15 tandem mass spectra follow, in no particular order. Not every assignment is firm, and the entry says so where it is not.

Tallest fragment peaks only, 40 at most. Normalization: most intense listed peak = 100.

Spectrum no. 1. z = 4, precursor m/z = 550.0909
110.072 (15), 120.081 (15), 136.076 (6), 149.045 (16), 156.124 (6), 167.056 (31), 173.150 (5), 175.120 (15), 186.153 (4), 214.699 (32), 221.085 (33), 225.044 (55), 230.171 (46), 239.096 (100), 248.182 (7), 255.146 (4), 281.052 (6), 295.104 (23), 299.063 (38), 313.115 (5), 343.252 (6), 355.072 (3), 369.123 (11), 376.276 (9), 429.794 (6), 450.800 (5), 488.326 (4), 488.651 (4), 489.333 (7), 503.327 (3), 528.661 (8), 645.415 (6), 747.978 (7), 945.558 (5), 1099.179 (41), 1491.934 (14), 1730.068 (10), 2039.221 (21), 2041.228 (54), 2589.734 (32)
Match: (+229.16)-LFQGPGK(+229.16)DK(+229.16)APVPR (toss-up)
Assigned peaks:
F immonium: 120.081
y1+: 175.120
tag ion: 230.171
y2-NH3+: 255.146
b1+: 343.252
parent++: 1099.179
b10+: 1730.068

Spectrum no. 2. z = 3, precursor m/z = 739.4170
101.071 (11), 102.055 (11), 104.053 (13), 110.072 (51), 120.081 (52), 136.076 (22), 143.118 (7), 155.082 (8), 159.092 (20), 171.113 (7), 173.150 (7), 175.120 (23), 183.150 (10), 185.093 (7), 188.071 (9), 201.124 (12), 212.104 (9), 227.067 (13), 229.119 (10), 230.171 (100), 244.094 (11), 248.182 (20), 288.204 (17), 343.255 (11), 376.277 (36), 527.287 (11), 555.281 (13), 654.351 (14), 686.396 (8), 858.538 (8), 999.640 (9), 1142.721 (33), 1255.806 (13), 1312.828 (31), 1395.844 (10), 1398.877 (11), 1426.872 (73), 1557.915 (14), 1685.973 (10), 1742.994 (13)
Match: unassigned

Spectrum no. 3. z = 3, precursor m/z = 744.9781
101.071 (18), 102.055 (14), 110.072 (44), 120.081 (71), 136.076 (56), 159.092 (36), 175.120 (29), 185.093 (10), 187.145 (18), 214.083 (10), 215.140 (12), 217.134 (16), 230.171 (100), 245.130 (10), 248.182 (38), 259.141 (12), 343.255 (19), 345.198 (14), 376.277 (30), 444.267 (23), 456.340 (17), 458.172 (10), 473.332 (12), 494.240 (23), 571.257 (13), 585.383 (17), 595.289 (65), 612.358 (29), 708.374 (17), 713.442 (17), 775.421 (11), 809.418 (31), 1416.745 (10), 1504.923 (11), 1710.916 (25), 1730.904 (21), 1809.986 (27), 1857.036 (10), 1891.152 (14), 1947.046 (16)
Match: unassigned

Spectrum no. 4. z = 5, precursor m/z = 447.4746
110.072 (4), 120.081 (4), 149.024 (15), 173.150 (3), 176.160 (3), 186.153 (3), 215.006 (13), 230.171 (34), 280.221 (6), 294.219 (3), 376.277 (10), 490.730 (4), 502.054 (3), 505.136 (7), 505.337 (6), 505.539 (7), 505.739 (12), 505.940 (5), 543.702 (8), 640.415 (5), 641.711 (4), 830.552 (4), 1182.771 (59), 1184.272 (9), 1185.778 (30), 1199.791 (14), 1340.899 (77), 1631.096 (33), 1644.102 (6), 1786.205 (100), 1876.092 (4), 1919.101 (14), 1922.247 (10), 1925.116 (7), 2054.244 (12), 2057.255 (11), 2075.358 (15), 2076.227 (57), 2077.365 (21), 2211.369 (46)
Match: not identified

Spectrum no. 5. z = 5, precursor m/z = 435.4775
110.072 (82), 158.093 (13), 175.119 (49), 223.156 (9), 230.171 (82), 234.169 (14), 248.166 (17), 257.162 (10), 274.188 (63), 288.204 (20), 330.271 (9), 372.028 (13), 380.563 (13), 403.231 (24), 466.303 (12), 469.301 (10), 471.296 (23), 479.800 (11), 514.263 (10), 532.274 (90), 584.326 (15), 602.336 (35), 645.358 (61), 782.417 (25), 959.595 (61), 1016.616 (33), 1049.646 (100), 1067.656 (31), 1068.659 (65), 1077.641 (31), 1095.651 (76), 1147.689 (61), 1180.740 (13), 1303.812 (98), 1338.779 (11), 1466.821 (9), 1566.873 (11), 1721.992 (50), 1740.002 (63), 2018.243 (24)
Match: not identified

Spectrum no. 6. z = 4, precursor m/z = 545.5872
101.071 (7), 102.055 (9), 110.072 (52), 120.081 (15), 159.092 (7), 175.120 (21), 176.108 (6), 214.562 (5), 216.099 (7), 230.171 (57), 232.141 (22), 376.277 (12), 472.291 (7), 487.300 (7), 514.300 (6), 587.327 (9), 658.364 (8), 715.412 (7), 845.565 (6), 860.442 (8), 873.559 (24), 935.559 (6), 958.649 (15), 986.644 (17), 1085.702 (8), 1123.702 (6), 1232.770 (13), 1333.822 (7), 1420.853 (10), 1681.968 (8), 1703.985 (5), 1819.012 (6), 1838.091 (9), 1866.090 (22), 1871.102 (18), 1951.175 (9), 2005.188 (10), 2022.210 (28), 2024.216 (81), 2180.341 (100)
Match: (+229.16)-LSQEC(+57.02)EK(+229.16)LK(+229.16)K(+229.16) (toss-up)
Assigned peaks:
Q immonium: 101.071
E immonium: 102.055
tag ion: 230.171
y1+: 376.277
b7-H2O++: 658.364

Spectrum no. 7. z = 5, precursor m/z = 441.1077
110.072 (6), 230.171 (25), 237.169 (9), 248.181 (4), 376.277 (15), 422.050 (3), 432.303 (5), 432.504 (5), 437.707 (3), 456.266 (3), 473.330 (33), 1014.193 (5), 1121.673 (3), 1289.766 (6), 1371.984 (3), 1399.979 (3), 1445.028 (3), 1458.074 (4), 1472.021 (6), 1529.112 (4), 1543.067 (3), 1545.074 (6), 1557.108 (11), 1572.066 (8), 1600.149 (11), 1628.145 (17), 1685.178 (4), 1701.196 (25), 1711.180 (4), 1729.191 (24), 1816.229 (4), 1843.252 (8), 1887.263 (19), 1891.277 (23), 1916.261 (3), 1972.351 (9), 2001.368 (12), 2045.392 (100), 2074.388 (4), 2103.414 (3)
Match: none found

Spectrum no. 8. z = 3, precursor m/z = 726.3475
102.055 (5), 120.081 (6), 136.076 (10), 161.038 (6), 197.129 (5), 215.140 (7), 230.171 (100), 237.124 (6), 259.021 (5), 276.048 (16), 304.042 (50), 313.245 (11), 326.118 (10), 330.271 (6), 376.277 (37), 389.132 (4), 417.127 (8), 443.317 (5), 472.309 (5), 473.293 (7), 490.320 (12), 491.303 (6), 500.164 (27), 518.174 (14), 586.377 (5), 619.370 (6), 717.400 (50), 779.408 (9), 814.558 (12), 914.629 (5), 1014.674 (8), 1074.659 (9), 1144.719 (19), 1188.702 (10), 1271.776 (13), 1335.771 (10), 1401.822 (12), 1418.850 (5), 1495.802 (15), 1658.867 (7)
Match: none found

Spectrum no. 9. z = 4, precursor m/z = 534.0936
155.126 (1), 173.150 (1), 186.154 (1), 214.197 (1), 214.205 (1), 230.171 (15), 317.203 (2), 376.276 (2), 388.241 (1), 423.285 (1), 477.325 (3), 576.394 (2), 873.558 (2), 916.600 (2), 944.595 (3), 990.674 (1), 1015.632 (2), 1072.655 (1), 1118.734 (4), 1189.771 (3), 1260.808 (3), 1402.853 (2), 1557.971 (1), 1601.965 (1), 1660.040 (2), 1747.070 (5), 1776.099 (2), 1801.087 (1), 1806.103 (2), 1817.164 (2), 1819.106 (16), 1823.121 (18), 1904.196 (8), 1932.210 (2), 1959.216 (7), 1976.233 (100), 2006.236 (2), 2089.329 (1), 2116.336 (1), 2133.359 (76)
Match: no peptide assigned

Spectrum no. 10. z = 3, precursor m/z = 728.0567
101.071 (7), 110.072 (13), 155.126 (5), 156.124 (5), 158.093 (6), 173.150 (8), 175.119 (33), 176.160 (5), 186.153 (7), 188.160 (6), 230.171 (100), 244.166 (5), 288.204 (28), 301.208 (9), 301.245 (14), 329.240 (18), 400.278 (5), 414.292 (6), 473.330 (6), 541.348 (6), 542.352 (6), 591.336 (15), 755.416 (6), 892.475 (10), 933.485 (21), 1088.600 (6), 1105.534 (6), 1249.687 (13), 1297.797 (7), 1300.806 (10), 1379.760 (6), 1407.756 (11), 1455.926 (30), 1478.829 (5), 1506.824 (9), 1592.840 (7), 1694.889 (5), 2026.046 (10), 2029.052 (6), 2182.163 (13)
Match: unknown

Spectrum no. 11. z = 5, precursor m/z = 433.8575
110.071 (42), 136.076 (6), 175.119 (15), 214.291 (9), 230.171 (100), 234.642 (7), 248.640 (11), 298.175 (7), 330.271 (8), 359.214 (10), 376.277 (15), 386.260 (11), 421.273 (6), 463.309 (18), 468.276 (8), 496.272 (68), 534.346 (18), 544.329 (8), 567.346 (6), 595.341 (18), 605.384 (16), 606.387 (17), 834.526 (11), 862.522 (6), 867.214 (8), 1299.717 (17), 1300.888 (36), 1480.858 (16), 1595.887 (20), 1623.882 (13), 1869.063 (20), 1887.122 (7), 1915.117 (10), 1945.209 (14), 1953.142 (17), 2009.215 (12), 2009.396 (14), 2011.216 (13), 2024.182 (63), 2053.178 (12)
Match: (+229.16)-EHVYDLFEK(+229.16)AVK(+229.16) (toss-up)
Assigned peaks:
H immonium: 110.071
Y immonium: 136.076
tag ion: 230.171
b2++: 248.640
b3++: 298.175
b1+: 359.214
y1+: 376.277
a2+: 468.276
b2+: 496.272
a3+: 567.346
b3+: 595.341

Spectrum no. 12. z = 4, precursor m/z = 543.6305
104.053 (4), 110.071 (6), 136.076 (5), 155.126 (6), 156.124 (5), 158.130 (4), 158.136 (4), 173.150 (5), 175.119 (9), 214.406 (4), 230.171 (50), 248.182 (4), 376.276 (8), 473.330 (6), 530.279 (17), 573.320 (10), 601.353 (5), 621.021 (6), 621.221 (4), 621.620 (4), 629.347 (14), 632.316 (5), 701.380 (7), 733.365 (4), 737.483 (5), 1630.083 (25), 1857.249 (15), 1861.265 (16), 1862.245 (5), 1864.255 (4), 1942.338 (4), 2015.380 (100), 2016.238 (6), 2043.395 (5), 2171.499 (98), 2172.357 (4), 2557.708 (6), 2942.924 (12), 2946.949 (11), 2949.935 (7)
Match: (+229.16)-AIK(+229.16)GK(+229.16)VGK(+229.16)PK(+229.16) (toss-up)
Assigned peaks:
tag ion: 230.171
y1+: 376.276
y2+: 473.330
parent+: 2171.499

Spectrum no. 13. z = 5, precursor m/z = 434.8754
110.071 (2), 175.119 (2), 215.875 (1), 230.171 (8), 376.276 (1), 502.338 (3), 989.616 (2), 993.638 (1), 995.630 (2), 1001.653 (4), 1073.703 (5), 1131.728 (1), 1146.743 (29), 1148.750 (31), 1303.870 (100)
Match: no reliable match

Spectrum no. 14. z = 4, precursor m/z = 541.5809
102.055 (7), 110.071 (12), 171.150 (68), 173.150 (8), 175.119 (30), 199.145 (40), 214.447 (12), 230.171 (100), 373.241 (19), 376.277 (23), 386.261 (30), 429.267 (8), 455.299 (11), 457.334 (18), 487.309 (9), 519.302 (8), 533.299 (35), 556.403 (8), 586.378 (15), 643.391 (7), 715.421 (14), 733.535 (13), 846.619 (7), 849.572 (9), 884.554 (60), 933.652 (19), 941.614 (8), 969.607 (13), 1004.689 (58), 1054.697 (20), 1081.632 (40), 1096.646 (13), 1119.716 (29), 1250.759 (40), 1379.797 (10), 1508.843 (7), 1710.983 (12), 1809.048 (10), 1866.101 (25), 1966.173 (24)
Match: unknown

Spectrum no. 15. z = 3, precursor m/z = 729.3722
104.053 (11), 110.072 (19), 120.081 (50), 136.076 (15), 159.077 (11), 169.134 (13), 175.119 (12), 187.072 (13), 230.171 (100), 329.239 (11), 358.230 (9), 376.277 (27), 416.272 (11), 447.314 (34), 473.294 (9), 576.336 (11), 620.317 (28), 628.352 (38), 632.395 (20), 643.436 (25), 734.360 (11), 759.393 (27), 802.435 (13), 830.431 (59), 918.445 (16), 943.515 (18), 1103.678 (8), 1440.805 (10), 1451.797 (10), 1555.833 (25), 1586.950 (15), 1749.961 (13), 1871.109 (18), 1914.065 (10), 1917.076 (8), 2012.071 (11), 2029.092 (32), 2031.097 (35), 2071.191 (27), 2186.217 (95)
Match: unidentified

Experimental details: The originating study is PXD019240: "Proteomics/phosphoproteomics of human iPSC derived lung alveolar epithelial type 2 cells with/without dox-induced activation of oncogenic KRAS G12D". Species: Homo sapiens. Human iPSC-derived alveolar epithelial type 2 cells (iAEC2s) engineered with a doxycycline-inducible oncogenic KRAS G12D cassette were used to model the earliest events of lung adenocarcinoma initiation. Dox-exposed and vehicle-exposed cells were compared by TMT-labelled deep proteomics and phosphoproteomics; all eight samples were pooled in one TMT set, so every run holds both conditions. The digesting enzyme was trypsin. The data come from Q Exactive HF-X. Peaks come from MaxQuant's processed lists, in which most multiply charged fragments are given as 1+.